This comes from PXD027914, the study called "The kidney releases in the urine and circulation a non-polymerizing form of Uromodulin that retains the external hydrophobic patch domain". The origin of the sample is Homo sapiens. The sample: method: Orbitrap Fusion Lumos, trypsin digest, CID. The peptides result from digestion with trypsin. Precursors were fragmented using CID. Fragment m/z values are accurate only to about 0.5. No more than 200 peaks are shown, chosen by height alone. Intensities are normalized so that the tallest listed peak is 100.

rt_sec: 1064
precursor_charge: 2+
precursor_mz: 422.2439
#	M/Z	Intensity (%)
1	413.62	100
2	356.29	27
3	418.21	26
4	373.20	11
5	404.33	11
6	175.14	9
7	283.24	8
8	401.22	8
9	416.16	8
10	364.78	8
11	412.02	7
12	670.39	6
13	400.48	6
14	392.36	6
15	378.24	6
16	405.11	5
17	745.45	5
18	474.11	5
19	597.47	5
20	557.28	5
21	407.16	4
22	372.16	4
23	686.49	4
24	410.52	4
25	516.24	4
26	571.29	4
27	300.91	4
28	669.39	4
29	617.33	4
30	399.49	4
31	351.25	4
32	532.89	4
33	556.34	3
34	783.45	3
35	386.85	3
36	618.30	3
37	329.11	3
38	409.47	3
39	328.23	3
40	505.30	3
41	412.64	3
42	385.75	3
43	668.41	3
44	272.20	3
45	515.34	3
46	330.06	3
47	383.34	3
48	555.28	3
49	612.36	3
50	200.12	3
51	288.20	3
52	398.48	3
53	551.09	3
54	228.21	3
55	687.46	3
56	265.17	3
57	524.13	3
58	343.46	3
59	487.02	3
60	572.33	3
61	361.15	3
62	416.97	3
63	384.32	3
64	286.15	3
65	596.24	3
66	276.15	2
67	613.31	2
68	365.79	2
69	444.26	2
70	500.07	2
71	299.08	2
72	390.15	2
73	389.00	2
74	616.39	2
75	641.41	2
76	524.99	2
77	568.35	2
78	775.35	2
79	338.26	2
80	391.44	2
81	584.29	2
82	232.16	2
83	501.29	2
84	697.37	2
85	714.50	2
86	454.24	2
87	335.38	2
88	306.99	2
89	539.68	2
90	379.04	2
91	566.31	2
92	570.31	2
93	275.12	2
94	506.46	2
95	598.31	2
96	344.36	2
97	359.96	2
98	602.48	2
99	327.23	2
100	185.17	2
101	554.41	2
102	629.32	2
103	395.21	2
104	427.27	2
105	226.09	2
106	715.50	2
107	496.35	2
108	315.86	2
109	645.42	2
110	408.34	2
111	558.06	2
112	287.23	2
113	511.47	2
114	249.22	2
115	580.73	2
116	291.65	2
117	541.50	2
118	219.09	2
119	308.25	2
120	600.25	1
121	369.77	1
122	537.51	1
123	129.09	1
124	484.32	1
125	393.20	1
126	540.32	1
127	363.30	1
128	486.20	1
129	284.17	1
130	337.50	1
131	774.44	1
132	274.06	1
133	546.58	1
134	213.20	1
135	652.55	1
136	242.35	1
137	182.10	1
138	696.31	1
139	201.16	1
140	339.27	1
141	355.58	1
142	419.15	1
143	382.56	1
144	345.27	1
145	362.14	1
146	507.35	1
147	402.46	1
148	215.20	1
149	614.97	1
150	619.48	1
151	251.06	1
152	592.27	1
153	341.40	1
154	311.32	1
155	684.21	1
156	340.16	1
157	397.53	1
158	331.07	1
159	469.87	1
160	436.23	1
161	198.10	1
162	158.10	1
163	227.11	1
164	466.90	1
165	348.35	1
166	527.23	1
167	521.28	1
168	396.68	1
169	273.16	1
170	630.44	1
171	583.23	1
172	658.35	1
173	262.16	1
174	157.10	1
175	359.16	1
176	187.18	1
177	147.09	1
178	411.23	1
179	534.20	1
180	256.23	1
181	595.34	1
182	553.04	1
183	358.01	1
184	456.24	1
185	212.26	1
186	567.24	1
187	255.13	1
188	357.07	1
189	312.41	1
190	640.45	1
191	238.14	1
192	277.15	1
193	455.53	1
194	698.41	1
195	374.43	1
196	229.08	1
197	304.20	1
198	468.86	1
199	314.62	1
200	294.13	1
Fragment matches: y1 (175.14), b2 (272.20), y2 (288.20), b3 (329.11), p-H2O++ (413.62), y3 (416.16), y3 13C (416.97), y4 (515.34), b5 (556.34)
Peptide candidates:
1. RDGVQIR (45%)
2. RAAEQLR (20%)
3. another sequence or form (35%)
More than one peptide fits the precursor and some of the fragments.
Neutral mass: 842.473 Da